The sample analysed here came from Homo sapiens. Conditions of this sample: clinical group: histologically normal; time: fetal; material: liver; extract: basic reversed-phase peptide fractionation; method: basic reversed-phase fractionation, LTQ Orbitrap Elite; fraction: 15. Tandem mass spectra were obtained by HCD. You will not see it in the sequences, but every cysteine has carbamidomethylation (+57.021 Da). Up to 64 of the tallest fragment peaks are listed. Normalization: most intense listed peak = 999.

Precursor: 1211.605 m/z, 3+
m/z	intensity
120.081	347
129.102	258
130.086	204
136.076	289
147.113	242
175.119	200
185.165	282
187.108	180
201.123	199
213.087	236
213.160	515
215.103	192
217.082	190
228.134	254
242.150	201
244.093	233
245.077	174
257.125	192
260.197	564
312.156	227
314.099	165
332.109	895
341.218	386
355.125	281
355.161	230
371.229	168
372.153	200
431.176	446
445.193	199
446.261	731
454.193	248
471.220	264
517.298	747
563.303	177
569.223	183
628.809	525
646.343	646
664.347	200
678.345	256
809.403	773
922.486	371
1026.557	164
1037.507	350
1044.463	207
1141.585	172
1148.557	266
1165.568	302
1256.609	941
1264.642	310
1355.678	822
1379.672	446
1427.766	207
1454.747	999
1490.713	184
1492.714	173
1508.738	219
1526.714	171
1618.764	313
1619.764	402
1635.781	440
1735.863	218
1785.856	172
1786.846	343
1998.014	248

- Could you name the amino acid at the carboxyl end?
  Residue: lysine (K).

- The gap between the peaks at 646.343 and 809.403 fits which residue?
  The gap amounts to 163.060; the matching residue is tyrosine (Y) at residue mass 163.063.

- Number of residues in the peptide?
  Length: 32 residues.

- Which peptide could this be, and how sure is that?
  - VLLQGTREEDDVVSEDLVQQDVQDLYEAGELK	0.90

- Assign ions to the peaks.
  * 129.102 = y1-H2O
* 130.086 = y1-NH3
* 136.076 = imm. Y
* 147.113 = y1
* 185.165 = a2
* 187.108 = internal VS
* 213.160 = b2
* 215.103 = internal DV
* 217.082 = internal SE
* 228.134 = internal VQ
* 242.150 = internal LQ
* 244.093 = internal QD
* 245.077 = internal ED
* 257.125 = internal QQ
* 260.197 = y2
* 314.099 = internal SED-H2O
* 332.109 = internal SED
* 341.218 = internal LVQ
* 371.229 = y3-H2O
* 372.153 = internal QQD
* 431.176 = internal VSED
* 445.193 = internal SEDL
* 446.261 = y4
* 471.220 = internal VQQD
* 517.298 = y5
* 628.809 = b11++
* 646.343 = y6
* 678.345 = b12++
* 809.403 = y7
* 922.486 = y8
* 1026.557 = b9
* 1037.507 = y9
* 1141.585 = b10
* 1165.568 = y10
* 1256.609 = b11
* 1264.642 = y11
* 1355.678 = b12
* 1379.672 = y12
* 1454.747 = b13
* 1490.713 = y13-NH3
* 1618.764 = y14-NH3
* 1619.764 = y14-NH3 iso1
* 1635.781 = y14
* 1785.856 = b16
* 1786.846 = b16 iso1
* 1998.014 = b18

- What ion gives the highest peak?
  The ion b13 accounts for m/z 1454.747: the first 13 residues (VLLQGTREEDDVV), charge 1+.

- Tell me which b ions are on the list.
  b2, b9, b10, b11, b12, b13, b16 and b18.

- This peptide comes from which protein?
  Annexin A6 (ANXA6, P08133), residues 160 to 191.

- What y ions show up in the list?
  y1, y2, y4, y5, y6, y7, y8, y9, y10, y11, y12 and y14.